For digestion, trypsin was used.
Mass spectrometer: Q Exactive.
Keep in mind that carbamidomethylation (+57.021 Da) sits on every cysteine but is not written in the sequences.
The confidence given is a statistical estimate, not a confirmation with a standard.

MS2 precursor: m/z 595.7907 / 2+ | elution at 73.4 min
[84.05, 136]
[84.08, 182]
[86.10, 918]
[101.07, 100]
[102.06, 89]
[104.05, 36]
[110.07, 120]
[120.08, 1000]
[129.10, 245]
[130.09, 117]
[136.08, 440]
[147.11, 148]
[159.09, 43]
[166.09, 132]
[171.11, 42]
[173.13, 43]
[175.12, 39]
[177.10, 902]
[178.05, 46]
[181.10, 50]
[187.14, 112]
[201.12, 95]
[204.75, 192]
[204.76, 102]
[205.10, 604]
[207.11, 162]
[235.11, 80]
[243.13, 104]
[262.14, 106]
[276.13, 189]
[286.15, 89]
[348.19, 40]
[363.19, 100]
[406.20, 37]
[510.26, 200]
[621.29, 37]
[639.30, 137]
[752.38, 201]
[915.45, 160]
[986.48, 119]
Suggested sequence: GFAYIEFTDK
Conf.: near certain, 99%
Other contenders: none close
Modifications: none; Chemical formula: C57H79N11O17; Precursor mass error: +1.1 ppm; Matched intensity: 84%; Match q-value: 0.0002
Fragment matches: 84.05: imm. E-H2O; 84.08: imm. K-NH3; 86.10: imm. L/I; 102.06: imm. E; 120.08: imm. F; 129.10: y1-H2O; 130.09: y1-NH3; 136.08: imm. Y; 147.11: y1; 177.10: a2; 205.10: b2; 207.11: int. AY-CO; 235.11: int. AY; 243.13: int. IE; 262.14: y2; 276.13: b3; 348.19: int. AYI; 363.19: y3; 406.20: int. YIE; 510.26: y4; 621.29: y5-H2O; 639.30: y5; 752.38: y6; 915.45: y7; 986.48: y8